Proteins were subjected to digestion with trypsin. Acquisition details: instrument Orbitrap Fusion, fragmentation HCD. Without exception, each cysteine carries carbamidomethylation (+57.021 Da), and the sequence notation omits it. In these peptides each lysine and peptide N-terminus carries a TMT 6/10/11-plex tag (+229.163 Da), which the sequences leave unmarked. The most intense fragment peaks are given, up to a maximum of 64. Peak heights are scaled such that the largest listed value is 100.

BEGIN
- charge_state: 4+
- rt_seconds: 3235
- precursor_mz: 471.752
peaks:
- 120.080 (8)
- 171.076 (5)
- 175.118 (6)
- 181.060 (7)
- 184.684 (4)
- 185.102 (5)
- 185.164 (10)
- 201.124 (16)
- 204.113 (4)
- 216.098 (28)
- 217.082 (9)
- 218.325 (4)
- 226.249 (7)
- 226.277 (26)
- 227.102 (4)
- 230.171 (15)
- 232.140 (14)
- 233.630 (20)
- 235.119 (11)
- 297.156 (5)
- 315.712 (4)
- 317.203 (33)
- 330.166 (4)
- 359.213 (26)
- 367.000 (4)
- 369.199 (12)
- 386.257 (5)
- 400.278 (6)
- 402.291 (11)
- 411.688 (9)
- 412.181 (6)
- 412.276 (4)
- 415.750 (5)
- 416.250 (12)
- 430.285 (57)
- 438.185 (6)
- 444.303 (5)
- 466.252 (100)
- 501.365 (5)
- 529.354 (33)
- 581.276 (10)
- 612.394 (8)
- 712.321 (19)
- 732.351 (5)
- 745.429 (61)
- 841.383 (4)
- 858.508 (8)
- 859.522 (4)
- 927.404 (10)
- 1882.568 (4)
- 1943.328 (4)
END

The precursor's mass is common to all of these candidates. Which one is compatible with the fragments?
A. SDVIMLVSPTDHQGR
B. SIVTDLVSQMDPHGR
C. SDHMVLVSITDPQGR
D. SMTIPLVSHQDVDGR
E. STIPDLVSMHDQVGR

The answer is B, SIVTDLVSQMDPHGR.

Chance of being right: 0.99
Peaks accounted for: [(466.25, "y4+"), (745.43, "b5+"), (430.29, "b2+"), (317.20, "b1+"), (529.35, "b3+"), (216.10, "internal SQ"), (233.63, "y4++"), (712.32, "y6+"), (201.12, "internal VT"), (230.17, "tag ion"), (232.14, "y2+"), (369.20, "y3+"), (402.29, "a2+"), (235.12, "internal PH"), (927.40, "y8+"), (581.28, "y5+"), (217.08, "internal TD"), (411.69, "y7-H2O++"), (858.51, "b6+"), (612.39, "b4-H2O+"), (412.18, "y7-NH3++"), (175.12, "y1+"), (501.37, "a3+"), (185.10, "y3++"), (412.28, "b2-H2O+"), (330.17, "internal TDL")]